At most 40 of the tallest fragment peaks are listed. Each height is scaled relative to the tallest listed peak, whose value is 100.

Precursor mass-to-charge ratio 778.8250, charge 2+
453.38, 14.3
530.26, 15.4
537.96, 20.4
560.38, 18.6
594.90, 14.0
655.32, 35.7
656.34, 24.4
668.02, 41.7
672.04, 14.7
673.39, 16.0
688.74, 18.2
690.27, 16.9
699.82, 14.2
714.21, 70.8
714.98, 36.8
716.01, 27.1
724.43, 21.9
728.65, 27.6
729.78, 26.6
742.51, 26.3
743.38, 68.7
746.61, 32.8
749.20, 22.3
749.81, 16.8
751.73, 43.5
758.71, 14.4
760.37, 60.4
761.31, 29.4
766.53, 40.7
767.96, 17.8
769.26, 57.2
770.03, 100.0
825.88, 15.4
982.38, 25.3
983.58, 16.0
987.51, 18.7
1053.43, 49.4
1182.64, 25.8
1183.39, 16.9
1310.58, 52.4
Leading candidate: M(ox)VQEAEEFADEDK
ID confidence: 90%
Elemental formula: C64H97N15O28S | Error: +0.4 ppm | Explained intensity: 24% | Backbone bonds with an ion: 5 of 12 | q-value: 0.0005 | Protein match: Luminal-binding protein 5 (KP509_15G052600, A0A8T2T3E3) | Location: 548-560
Fragment ions:
724.43 → y6
982.38 → y8
1053.43 → y9
1182.64 → y10
1310.58 → y11
560.38 → y5-NH3
770.03 → precursor-H2O²⁺

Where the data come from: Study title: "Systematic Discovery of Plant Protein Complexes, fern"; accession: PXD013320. The sample originates from Ceratopteris richardii. Recorded for this sample: run type: fraction series; material: frond extract; extract: native extract, size exclusion chromatography. Protein cleavage by trypsin. Instrument = Orbitrap Fusion. Fragment tolerance: 0.5 m/z.